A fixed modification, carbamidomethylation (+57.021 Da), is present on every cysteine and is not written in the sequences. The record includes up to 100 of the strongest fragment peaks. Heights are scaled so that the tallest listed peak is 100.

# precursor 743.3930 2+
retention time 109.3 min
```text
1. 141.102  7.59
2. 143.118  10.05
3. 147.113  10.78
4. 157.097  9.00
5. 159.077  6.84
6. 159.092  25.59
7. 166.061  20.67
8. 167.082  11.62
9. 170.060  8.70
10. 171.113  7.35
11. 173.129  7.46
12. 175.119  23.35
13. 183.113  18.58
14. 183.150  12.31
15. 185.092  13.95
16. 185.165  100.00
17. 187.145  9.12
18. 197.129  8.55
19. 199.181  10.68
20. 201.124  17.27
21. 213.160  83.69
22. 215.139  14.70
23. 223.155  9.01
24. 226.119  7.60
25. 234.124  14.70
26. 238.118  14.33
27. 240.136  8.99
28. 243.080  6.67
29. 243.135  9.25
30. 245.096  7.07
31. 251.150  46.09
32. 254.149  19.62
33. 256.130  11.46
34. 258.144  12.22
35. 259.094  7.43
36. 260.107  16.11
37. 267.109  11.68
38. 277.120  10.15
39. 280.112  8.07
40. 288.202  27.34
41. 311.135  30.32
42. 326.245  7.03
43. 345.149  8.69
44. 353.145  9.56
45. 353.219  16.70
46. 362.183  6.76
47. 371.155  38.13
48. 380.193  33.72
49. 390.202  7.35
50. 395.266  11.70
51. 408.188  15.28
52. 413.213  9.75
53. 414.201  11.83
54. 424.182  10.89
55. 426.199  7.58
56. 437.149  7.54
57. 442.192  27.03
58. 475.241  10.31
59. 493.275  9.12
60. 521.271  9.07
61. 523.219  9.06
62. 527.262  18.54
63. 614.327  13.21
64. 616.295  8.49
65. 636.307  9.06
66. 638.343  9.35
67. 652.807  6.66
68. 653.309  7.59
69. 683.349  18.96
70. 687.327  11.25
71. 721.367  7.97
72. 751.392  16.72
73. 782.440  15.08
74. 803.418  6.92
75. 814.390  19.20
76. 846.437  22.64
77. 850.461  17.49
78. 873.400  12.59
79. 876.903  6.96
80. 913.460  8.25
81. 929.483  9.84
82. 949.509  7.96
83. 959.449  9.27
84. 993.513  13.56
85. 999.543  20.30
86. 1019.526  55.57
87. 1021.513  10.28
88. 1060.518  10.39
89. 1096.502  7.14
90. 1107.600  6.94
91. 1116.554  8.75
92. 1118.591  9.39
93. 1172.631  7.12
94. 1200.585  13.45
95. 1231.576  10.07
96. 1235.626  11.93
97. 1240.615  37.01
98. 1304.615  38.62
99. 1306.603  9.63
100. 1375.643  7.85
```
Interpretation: IHELFPLLNM[Oxidation]DK (probable)
PTMs: oxidation on M10 | Precursor error: +1.2 ppm | Intensity explained: 13% | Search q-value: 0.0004 | Source protein: Dimethylglycine dehydrogenase, mitochondrial (Dmgdh, Q63342) | Organism: Rattus norvegicus
Fragment annotation: 147.113 y1 | 223.155 a2 | 251.150 b2 | 362.183 b3-18 | 380.193 b3 | 493.275 b4 | 523.219 y4 | 636.307 y5 | 782.440 y7-64 | 846.437 y7 | 993.513 y8 | 1235.626 y10

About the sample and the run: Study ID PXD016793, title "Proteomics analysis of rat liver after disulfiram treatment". The sample is from Rattus norvegicus. Sample details: strain: Sprague-Dawley; material: liver; treatment: none (standard diet alone); dose: 0 mg/kg body weight; medium: standard diet; time: 12 weeks. Protease: trypsin. Setup: Q Exactive, HCD.